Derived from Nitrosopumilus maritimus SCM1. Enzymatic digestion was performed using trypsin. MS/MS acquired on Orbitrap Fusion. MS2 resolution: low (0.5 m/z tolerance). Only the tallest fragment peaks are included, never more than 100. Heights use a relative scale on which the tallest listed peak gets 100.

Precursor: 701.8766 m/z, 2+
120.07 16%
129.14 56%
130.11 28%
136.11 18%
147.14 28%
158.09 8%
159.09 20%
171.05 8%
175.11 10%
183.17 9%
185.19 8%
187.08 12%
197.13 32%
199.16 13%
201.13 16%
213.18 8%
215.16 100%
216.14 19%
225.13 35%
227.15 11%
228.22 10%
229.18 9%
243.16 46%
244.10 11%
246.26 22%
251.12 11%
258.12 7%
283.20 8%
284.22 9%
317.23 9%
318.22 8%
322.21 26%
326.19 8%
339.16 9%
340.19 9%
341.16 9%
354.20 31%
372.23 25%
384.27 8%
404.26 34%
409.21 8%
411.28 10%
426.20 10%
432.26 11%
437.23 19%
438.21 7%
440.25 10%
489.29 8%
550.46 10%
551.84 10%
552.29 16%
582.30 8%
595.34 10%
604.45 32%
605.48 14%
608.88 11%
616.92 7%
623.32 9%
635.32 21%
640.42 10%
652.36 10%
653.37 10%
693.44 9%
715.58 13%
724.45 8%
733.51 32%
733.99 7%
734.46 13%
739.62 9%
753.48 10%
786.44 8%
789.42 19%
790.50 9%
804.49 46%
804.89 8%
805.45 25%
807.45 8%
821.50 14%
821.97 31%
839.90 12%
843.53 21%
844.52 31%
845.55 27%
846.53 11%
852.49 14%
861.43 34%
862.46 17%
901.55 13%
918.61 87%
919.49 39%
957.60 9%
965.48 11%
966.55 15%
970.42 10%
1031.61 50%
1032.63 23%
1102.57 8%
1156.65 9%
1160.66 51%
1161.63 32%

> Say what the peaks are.
y1-H2O 129.14; y1 147.14; a2 215.16; b2-H2O 225.13; b2 243.16; y3 317.23; b3-H2O 354.20; b3 372.23; y4 404.26; b5-NH3 582.30; y6 604.45; y6 13C 605.48; b6-H2O 652.36; b6-NH3 653.37; y7 733.51; y8-H2O 786.44; y8 804.49; y9 918.61; y9 13C 919.49; y10 1031.61; y10 13C 1032.63; y11 1160.66; y11 13C 1161.63

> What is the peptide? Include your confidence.
- EIELNAESISGIK, probability 99%

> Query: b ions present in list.
b2 and b3.